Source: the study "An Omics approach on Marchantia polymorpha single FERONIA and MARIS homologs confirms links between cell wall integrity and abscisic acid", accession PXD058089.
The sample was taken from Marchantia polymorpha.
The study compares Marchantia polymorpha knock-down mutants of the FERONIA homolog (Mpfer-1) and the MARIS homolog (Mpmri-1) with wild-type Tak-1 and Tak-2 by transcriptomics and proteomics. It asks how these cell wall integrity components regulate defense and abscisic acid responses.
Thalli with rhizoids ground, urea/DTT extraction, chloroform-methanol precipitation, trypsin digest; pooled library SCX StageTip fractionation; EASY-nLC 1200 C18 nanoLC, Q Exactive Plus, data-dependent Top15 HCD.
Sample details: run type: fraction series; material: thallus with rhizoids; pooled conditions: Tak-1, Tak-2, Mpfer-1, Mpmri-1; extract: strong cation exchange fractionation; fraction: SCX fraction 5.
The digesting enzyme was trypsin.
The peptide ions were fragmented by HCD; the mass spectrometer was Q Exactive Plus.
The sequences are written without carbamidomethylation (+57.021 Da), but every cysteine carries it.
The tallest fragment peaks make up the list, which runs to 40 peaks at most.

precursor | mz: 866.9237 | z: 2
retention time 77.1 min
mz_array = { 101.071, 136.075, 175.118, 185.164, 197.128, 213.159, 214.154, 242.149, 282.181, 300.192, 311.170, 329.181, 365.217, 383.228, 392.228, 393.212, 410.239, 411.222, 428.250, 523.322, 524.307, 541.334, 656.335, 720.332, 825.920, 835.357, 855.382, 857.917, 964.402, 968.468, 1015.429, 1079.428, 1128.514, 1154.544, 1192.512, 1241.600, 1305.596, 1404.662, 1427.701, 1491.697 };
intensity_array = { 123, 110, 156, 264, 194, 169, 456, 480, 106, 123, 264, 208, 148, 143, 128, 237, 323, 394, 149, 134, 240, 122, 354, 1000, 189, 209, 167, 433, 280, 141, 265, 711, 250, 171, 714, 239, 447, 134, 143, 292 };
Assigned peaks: 101.071 -> a1; 175.118 -> y1; 185.164 -> int. VL-CO; 213.159 -> int. VL; 214.154 -> a2; 242.149 -> b2; 282.181 -> int. LSV-H2O; 300.192 -> int. LSV; 311.170 -> b3-H2O; 329.181 -> b3; 410.239 -> b4-H2O; 411.222 -> b4-NH3; 428.250 -> b4; 523.322 -> b5-H2O; 524.307 -> b5-NH3; 541.334 -> b5; 656.335 -> y6-CH4SO; 720.332 -> y6; 835.357 -> y7; 857.917 -> p-H2O^2+; 964.402 -> y8; 1015.429 -> y9-CH4SO; 1079.428 -> y9; 1128.514 -> y10-CH4SO; 1192.512 -> y10; 1241.600 -> y11-CH4SO; 1305.596 -> y11; 1404.662 -> y12; 1427.701 -> y13-CH4SO; 1491.697 -> y13
Peptide: QLSVLLDEDPATM(+15.99)ER (99%)
Modified residues: oxidation on M13; Chemical formula: C72H121N19O28S; Calculated mass: 1731.8349 Da; Stretches of unproven order: Q1-L2, P10-E14